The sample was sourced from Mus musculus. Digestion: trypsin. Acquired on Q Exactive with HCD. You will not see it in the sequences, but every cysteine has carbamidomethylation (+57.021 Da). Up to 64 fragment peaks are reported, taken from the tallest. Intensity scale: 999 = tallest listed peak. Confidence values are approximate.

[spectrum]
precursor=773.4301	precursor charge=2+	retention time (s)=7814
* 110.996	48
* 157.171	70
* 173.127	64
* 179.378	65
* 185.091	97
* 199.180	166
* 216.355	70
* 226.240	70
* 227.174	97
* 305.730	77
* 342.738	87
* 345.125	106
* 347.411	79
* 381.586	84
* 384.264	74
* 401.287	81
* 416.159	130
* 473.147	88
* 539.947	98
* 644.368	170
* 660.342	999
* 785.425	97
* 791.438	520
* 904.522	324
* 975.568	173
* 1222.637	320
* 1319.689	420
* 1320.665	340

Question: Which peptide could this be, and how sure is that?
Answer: LLPSCALFQDLLR
Confidence: 0.99

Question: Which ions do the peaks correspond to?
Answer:
y3	401.287
y5	644.368
y6	791.438
y7	904.522
y8	975.568
y10	1222.637
y11	1319.689
y11++	660.342
b2	227.174
y3-NH3	384.264
a2	199.180
internal PS	185.091
internal PSC	345.125
internal PSCA	416.159

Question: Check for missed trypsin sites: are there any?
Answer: None present.

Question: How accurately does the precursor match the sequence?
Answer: The theoretical m/z is 773.4265, which gives an error of +4.6 ppm.